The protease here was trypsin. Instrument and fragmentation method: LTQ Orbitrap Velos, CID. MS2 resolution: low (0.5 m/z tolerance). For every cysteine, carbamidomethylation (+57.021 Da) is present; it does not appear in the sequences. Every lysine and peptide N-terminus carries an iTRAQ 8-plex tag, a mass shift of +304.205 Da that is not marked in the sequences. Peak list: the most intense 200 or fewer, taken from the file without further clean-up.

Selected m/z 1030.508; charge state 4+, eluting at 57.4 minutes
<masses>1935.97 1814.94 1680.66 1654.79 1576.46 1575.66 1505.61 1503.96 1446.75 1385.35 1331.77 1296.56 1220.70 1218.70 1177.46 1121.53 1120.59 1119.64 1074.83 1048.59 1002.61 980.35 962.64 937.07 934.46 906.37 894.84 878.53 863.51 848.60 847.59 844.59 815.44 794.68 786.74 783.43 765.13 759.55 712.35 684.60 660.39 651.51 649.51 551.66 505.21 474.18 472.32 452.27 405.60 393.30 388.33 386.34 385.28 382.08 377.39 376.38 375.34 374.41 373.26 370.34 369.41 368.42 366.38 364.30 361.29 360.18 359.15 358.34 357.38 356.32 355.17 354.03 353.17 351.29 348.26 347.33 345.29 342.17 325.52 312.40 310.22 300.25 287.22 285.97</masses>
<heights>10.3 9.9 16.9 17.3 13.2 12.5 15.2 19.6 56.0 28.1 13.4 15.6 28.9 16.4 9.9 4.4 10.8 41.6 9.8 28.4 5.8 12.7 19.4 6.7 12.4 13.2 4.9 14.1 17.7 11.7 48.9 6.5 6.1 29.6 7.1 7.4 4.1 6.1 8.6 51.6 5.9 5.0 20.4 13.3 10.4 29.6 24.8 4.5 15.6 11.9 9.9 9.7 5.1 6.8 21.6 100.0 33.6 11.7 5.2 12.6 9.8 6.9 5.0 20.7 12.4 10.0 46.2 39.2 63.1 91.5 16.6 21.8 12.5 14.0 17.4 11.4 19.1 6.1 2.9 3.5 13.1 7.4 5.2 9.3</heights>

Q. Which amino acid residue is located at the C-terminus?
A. It is arginine (R).

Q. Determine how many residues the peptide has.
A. Residue count: 34.

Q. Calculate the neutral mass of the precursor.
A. From (m/z − 1.00728) × 4 we get 4118.003 Da.

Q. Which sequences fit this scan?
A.
1) AEGSDVANAVLDGADCIM[Oxidation]LSGETAKGDYPLEAVR 90%

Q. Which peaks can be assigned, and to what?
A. y3 345.29; y6 684.60; y7 847.59; y8 962.64; b1 376.38; b4 649.51; b6 863.51; b7 934.46; b8 1048.59; b9 1119.64; b10 1218.70; b11 1331.77; b12 1446.75; b13 1503.96; y9-NH3 1002.61; a1 348.26; b1 iso1 377.39; y7 iso1 848.60; b9 iso1 1120.59

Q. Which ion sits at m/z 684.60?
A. The signal at m/z 684.60 is annotated y6: the last 6 residues (PLEAVR), charge 1+.

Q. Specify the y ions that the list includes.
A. y3, y6, y7 and y8.